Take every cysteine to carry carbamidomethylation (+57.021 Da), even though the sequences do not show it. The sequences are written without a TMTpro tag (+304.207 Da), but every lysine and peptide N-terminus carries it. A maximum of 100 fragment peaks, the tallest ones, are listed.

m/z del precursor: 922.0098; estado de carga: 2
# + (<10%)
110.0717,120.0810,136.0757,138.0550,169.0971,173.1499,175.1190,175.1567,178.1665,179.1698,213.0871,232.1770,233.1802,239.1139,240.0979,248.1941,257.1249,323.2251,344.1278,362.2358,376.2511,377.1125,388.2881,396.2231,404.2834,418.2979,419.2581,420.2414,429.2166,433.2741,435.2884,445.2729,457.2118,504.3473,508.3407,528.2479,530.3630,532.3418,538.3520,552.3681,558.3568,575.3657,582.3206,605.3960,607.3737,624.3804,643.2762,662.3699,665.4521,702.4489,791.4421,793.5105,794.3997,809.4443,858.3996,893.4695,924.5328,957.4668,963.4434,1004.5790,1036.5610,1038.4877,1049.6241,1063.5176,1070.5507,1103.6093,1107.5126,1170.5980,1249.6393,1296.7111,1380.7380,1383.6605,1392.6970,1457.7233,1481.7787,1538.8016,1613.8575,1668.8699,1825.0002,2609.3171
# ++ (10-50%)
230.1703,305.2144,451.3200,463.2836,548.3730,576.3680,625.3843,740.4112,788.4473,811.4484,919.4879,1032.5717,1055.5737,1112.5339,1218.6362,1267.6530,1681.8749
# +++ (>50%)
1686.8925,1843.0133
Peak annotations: 451.3200: y1 +K, 538.3520: y2 +S, 625.3843: y3 +S, 740.4112: y4 +D, 811.4484: y5 +A, 924.5328: y6 +I, 1055.5737: y7 +M, 1170.5980: y8 +D, 1267.6530: y9 +P, 1380.7380: y10 +I, 1481.7787: y11 +T, 362.2358: b1 +G, 463.2836: b2 +T, 576.3680: b3 +I, 788.4473: b5 +PD, 919.4879: b6 +M, 1032.5717: b7 +I, 1103.6093: b8 +A, 1218.6362: b9 +D, 1392.6970: b11 +SS, 607.3737: y3-H2O, 1249.6393: y9-H2O, 445.2729: b2-H2O, 558.3568: b3-H2O, 435.2884: a2, 548.3730: a3, 1004.5790: a7, 1843.0133: p, 213.0871: int(PD), 344.1278: int(PDM), 457.2118: int(IPDM), 528.2479: int(PDMIA), 643.2762: int(PDMIAD), 305.2144: whole tag
Proposed peptide: GTIPDMIADSSK
ID confidence: near certain, 99%
Lower-ranked matches: none in contention
Modified residues: only the fixed ones; Theoretical neutral mass: 1842.0054 Da; Error: -0.2 ppm; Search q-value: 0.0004; Protein match: NEDD8-activating enzyme E1 regulatory subunit (NAE1, A0A9F5IQQ4); Residues: 325-336; Residues the ladder does not order: none

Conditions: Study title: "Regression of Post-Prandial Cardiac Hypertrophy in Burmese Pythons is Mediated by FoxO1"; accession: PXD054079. Sample organism: Python bivittatus. Ventricle lysed in SDS buffer, reduced/alkylated, SP3 digestion with Lys-C/trypsin, TMTpro 16-plex labelling, high-pH reversed-phase fractionation into 12 fractions, nano C18 LC on Q Exactive HF-X, HCD MS2 data-dependent top-15. Protease: trypsin. MS/MS acquired on Q Exactive HF-X. The software merged each recognised isotope cluster into one peak at charge 1.